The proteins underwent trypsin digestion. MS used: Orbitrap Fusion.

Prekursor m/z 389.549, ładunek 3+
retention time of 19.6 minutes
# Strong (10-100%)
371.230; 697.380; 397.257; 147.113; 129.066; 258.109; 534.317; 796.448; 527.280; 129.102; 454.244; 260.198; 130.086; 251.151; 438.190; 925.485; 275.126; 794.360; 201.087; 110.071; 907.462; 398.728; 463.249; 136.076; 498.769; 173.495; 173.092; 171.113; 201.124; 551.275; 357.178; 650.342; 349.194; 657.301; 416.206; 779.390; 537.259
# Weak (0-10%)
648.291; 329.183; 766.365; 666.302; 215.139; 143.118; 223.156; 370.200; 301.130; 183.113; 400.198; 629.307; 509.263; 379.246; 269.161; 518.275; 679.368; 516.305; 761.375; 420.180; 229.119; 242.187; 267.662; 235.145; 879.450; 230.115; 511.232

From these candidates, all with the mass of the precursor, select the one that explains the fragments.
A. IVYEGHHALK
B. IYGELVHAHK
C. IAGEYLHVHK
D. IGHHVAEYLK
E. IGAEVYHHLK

Selected: E, IGAEVYHHLK.

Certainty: 99%
Ion assignments: y5+ = 697.380, y3+ = 397.257, y1+ = 147.113, internal-GA = 129.066, internal-GAE = 258.109, y4+ = 534.317, y6+ = 796.448, y9++ = 527.280, y1-H2O+ = 129.102, y7-H2O++ = 454.244, y2+ = 260.198, y1-NH3+ = 130.086, internal-HL = 251.151, internal-YHH = 438.190, y7+ = 925.485, internal-HH = 275.126, internal-AE = 201.087, imm(H) = 110.071, y6++ = 398.728, y7++ = 463.249, imm(Y) = 136.076, y8++ = 498.769, internal-AE-CO = 173.092, b2+ = 171.113, internal-EV-CO = 201.124, internal-YHHL = 551.275, internal-GAEV = 357.178, y5++ = 349.194, internal-VYHH = 537.259, a2+ = 143.118, internal-HL-CO = 223.156, internal-YH = 301.130, internal-VYH = 400.198, y3-H2O+ = 379.246, y9-H2O++ = 518.275, y4-H2O+ = 516.305, internal-EV = 229.119, y2-H2O+ = 242.187, y4++ = 267.662